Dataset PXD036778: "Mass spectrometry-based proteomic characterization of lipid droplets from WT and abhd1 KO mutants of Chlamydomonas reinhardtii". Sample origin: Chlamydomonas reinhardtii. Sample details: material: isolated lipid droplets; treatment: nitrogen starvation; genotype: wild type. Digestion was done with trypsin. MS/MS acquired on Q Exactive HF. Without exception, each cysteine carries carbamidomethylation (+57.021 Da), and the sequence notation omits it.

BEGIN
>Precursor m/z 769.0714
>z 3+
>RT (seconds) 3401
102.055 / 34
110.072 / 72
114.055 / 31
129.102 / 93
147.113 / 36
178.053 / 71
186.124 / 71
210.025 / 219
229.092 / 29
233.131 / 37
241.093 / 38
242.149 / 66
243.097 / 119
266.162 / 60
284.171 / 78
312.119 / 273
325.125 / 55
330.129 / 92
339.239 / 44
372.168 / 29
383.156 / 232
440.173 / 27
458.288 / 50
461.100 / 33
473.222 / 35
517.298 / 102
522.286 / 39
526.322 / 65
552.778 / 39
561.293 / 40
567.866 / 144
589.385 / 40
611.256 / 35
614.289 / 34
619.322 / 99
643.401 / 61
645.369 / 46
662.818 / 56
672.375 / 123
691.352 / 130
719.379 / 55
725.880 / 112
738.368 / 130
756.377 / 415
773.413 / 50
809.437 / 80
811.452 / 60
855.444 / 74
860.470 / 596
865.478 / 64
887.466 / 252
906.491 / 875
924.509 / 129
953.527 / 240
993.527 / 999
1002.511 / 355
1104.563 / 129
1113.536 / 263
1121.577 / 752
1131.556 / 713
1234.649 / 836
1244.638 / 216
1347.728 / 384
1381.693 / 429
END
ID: [+42.0106]-AESAGKPLKHLEFVHTYAHK
Confidence in the match: 99%
Alternatives: nothing close
PTMs: acetylation on the N-terminus
Formula: C106H161N29O29
Mass error: -4.0 ppm
Cleavages seen: 13 of 19
Species: Chlamydomonas reinhardtii
Measured neutral mass: 2304.192 Da
Annotated peaks:
102.06 immonium E
110.07 immonium H
114.06 b1
129.10 y1-H2O
147.11 y1
186.12 int. GK
243.10 b2
266.16 y2-H2O
284.17 y2
312.12 b3-H2O
330.13 b3
339.24 int. KPL
372.17 int. YAH
383.16 b4-H2O
440.17 b5-H2O
522.29 b10-H2O(2+)
619.32 y5
691.35 y11(2+)
725.88 b13(2+)
738.37 y6-H2O
756.38 y6
855.44 y7
860.47 y14(2+)
924.51 b9
1002.51 y8
1113.54 y9-H2O
1131.56 y9
1244.64 y10
1381.69 y11